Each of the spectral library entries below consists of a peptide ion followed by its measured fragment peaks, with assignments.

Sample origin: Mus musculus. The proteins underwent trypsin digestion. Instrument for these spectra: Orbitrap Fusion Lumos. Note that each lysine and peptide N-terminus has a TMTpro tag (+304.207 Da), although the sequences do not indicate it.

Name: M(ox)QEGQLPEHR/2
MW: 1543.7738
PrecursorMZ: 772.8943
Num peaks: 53
110.071 31 H immonium
110.319 26
111.717 31
138.763 36
149.195 38
149.205 53
149.224 62
163.335 40
175.119 261 y1
188.270 39
194.749 37
195.598 42
225.822 44
230.170 61
251.205 54
290.127 45
305.215 108 whole tag
312.178 285 y2
321.209 74
360.256 186
363.266 108
388.252 49
451.322 69
462.301 75
521.245 63 y4-NH3
538.272 68 y4
580.363 275
582.172 48
624.432 370
641.433 55
645.353 53 b3-CH4SO
658.436 100
691.341 884 b3-H2O
697.879 72
709.352 731 b3
722.361 50
830.435 117 b5-CH4SO
836.437 151 y7
965.472 60 y8
1093.532 72 y9
1169.601 98
1251.618 97
1303.627 91
1307.655 67
1319.641 145
1320.646 381
1322.441 49
1356.658 62
1369.622 56
1388.665 57
1390.664 54
1395.735 228
1480.784 999
How sure: 99%

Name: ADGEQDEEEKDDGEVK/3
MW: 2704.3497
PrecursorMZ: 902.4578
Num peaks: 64
179.169 122
230.170 999
232.177 197
233.180 435
305.215 493 whole tag
321.209 64
323.226 133
348.257 250 a1
376.252 505 b1
388.288 164
451.321 978 y1
491.279 870 b2
507.291 60
548.301 119 b3
550.389 422 y2
649.348 102 a4
677.343 361 b4
679.432 96 y3
699.910 85 y7++
736.453 842 y4
767.331 78
777.411 67 a5
792.411 73 int(EKDD)
805.403 228 b5
829.457 71
851.478 377 y5
893.975 107
896.785 115 prec-NH3+++
920.429 579 b6
959.052 60
966.509 270 y6
985.462 85 b12++
1003.807 65
1049.472 301 b7
1078.491 72 b14++
1178.517 240 b8
1240.685 67
1244.699 75
1307.555 148 b9
1324.593 63
1364.622 73
1372.742 71
1462.634 66
1479.629 70
1482.677 114
1527.862 71 y8
1625.803 117
1632.818 70
1648.744 67
1694.746 94
1697.760 79
1739.854 72 b10
1803.908 200
1809.775 106
1815.792 94
1816.824 70
1855.892 93
1970.916 299
2156.982 234
2216.089 211
2402.147 69
2474.214 68
2532.222 215
2545.229 478
How sure: 99%

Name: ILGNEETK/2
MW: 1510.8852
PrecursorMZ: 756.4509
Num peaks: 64
110.071 87
175.119 114
230.170 442
233.180 170
248.194 34
304.211 56
304.229 39
305.214 502 whole tag
321.210 87
323.225 57
324.116 115
336.220 112
388.288 102
390.304 422 a1
390.330 37
392.249 45
404.282 35
406.209 44
418.299 999 b1
418.329 41
450.320 35
451.320 370 y1
503.387 55 a2
508.342 64
518.327 42
531.383 356 b2
552.368 352 y2
588.405 176 b3
621.338 65
674.453 54 a4
681.411 184 y3
702.448 155 b4
724.919 56
781.300 95
790.397 35
792.445 58 y4-H2O
803.497 42 a5
810.454 155 y4
831.489 192 b5
924.500 131 y5
932.538 65 a6
937.488 42
960.532 271 b6
963.510 39 y6-H2O
981.517 423 y6
991.497 46
1017.550 37
1033.593 49
1061.581 120 b7
1076.583 48 y7-H2O
1079.588 61
1092.550 132
1094.601 505 y7
1127.606 44
1207.690 156
1264.706 41
1279.719 73
1282.729 129
1333.733 44
1334.737 114
1350.759 271
1351.756 616
1357.599 42
1493.887 97
How sure: 99%